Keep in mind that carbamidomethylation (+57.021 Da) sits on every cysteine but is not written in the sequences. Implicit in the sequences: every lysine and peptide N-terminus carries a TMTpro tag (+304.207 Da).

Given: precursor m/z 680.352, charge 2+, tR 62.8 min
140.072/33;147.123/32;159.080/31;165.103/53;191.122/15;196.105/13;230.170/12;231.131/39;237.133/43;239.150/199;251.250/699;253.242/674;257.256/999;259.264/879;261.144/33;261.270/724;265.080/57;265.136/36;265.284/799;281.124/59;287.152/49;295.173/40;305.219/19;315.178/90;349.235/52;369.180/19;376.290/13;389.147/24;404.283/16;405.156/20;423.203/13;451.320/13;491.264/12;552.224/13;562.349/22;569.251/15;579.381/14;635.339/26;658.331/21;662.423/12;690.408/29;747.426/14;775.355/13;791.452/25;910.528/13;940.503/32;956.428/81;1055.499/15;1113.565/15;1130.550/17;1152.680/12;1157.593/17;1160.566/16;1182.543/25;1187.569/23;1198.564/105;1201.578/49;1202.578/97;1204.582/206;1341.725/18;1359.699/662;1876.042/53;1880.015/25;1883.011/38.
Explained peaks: p 1359.70, y8 956.43, b4 690.41, b5 791.45, b3 562.35, y3-NH3 405.16, b1 404.28, y4 569.25, a1 376.29, y4-NH3 552.22
Ranking:
1) VGTQTFCSR 90%
Elemental formula: C51[13C]7H95N15[15N]2O18S; Calculated mass: 1358.6937 Da; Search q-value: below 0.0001; Observed mass: 1358.689 Da; Order not shown by the fragments: G2-T3, F6-R9

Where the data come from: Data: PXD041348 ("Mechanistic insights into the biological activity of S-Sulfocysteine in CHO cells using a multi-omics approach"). The sample material stems from Cricetulus griseus. Experimental condition: run type: fraction series; strain: CHO-K1 GS; material: cells; extract: tryptic peptides, high pH reversed-phase fraction; fraction: fraction 3. Digested with trypsin. MS/MS acquired on timsTOF Pro.